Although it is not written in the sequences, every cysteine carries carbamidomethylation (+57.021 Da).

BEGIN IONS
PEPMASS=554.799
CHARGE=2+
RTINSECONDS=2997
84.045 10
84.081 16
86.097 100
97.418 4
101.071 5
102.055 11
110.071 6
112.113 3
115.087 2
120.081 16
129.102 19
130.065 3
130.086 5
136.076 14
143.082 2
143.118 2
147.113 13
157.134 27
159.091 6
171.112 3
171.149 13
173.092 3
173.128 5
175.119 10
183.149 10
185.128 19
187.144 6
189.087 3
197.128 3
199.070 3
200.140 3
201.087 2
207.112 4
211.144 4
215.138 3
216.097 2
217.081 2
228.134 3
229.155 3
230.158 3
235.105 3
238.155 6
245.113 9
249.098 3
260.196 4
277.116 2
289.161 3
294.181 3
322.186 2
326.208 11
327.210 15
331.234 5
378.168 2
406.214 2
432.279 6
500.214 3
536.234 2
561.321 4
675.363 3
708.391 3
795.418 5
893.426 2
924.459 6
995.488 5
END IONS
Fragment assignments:
E-H2O immonium 84.045
K-NH3 immonium 84.081
L/I immonium 86.097
E immonium 102.055
F immonium 120.081
y1-H2O 129.102
y1-NH3 130.086
y1 147.113
a2 157.134
internal TA 173.092
b2 185.128
internal ES-CO 189.087
internal ES-H2O 199.070
internal AE 201.087
internal SF-CO 207.112
internal ES 217.081
internal SF 235.105
y2 260.196
internal FE 277.116
y3 331.234
y4 432.279
y5 561.321
y6 708.391
y7 795.418
y8 924.459
y9 995.488
Top candidate: LAESFETALK (confidence 99%)
PTMs: none
Elemental formula: C50H81N11O17
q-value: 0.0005

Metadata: Digested with trypsin. Fragmentation was carried out by HCD, with Q Exactive as the instrument.